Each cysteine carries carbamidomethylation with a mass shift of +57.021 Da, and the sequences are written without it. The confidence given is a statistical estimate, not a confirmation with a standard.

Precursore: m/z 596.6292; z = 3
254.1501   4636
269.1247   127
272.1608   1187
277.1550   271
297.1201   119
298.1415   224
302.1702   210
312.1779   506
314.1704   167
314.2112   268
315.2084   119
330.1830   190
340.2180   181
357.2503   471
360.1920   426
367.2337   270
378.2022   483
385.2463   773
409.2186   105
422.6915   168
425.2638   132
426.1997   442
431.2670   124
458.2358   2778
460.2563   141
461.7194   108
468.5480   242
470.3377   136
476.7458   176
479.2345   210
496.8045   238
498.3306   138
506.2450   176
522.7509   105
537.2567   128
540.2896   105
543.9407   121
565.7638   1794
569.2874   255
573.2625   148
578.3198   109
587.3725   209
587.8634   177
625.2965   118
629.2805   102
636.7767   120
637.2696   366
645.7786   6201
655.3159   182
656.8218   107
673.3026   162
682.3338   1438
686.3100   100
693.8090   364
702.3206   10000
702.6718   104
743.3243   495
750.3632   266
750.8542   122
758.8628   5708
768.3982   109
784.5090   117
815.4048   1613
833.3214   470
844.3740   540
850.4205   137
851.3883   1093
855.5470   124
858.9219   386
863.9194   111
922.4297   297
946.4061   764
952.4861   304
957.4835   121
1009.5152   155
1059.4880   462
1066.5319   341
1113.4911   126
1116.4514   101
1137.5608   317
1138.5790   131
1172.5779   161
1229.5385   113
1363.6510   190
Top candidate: ASLLLCGNTREDGPER 99%
Molecular formula: C72H122N24O27S; Mass error: +1.4 ppm; Bonds covered: 9 of 15; From protein: Uncharacterized protein (MXAN_6198, Q1CZ44); Location: 421-436; Measured neutral mass: 1786.866 Da; Stretches of unproven order: N8-E11, G13-R16
Peak assignments:
mz,ion
702.3206,y12^2+
645.7786,y11^2+
758.8628,y13^2+
254.1501,b3-H2O
458.2358,y4
565.7638,y10^2+
815.4048,y14^2+
272.1608,b3
385.2463,b4
357.2503,a4
858.9219,y15^2+
637.2696,y11-NH3^2+
693.8090,y12-NH3^2+
367.2337,b4-H2O
506.2450,y13^3+
573.2625,y5
498.3306,b5
470.3377,a5
537.2567,y9^2+
1113.4911,y10-NH3
543.9407,y14^3+
636.7767,y11-H2O^2+
656.8218,b12-H2O^2+
Another precursor seems to contribute: LANGAPEAGGPSLDDIHR (3+, m/z 597.30): y2 312.1779, y3 425.2638, y4 540.2896, y5 655.3159, y6 768.3982, y8 952.4861, y10 1066.5319, y11 1137.5608

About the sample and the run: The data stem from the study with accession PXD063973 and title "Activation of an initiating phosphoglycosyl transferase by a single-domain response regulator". The material is from Myxococcus xanthus DK 1622. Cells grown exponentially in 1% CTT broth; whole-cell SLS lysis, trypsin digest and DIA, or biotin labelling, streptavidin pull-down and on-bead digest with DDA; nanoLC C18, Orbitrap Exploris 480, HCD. Proteins were cut into peptides with trypsin. Fragmentation was carried out by HCD, with Orbitrap Exploris 480 as the instrument.